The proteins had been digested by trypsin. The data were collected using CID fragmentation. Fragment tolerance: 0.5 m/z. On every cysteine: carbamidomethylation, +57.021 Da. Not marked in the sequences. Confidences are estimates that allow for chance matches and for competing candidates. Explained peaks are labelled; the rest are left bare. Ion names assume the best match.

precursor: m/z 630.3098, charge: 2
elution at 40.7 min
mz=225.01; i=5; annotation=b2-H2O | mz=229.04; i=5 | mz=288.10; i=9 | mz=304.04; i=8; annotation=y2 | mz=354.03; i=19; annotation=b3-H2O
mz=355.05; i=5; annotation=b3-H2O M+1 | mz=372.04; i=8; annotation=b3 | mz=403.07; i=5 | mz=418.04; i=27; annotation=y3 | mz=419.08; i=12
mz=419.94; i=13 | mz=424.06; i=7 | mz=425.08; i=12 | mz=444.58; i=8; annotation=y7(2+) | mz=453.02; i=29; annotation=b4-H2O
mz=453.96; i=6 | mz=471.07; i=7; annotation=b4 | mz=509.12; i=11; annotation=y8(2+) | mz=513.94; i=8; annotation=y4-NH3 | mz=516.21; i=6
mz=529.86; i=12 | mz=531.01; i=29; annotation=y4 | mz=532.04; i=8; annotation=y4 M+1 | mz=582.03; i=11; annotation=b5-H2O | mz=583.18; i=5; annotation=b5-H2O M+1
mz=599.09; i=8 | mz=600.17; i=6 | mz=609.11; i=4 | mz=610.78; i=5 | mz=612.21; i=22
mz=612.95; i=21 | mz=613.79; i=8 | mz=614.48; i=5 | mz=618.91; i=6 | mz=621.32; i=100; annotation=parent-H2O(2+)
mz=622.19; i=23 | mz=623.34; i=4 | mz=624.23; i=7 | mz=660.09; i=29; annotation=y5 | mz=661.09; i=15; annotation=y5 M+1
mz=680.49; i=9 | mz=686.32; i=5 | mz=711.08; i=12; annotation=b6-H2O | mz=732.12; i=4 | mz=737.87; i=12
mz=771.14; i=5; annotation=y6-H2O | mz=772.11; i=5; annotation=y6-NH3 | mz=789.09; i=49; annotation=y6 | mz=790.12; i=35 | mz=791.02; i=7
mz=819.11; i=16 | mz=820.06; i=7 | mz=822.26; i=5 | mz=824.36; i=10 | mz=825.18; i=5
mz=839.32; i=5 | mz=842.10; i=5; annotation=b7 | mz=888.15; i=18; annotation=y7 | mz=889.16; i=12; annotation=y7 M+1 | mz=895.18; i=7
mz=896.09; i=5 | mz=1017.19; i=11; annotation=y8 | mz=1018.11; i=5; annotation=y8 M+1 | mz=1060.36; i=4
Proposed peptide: ELEVEELNER
How sure: high
Chemical formula: C52H86N14O22
Calculated mass: 1258.6041 Da
Precursor error: +0.7 ppm
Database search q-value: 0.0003
Neutral mass: 1258.605 Da